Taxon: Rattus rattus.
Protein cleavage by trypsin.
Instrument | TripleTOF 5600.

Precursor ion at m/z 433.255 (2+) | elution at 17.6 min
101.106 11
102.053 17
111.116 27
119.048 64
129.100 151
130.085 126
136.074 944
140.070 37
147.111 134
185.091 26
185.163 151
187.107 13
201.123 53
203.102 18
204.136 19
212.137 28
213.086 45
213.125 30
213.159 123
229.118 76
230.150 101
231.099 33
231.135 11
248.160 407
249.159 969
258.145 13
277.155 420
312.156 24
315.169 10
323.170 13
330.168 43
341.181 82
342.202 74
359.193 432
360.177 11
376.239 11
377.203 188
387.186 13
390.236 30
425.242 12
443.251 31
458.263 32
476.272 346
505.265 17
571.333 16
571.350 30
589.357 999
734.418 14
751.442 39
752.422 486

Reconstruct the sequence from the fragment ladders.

The precursor sits at m/z 433.255 with charge 2+, so the neutral mass is 864.495 Da.

Start at 19.018 (water plus a proton) and follow the y series from the C-terminus:
y1 147.111: +128.093 = K
y2 248.160: +101.049 = T
y3 377.203: +129.043 = E
y4 476.272: +99.069 = V
y5 589.357: +113.085 = L/I
y6 752.422: +163.065 = Y
From the final y ion to the full peptide (MH+): 113.08 = L/I

For the b series, read from the N-terminus and start from a proton (1.007):
b2 277.155: +276.148 = a gap consistent with L/I + Y
b3 390.236: +113.081 = L/I

Match: LYLVETK, calculated mass 864.496 Da. Note that the steps do not separate L from I.

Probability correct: 99%
Fragment annotation: imm(K) = 101.11, y1-NH3 = 130.09, imm(Y) = 136.07, y1 = 147.11, internal LV-CO = 185.16, internal VE-CO = 201.12, internal ET-CO = 203.10, internal ET-H2O = 213.09, internal LV = 213.16, internal VE = 229.12, y2-H2O = 230.15, internal ET = 231.10, y2-NH3 = 231.14, y2 = 248.16, a2 = 249.16, b2 = 277.16, internal VET-H2O = 312.16, internal VET = 330.17, internal LVE = 342.20, y3-H2O = 359.19, y3-NH3 = 360.18, y3 = 377.20, b3 = 390.24, internal LVET = 443.25, y4-H2O = 458.26, y4 = 476.27, internal YLVE = 505.27, y5-H2O = 571.35, y5 = 589.36, y6-H2O = 734.42, y6 = 752.42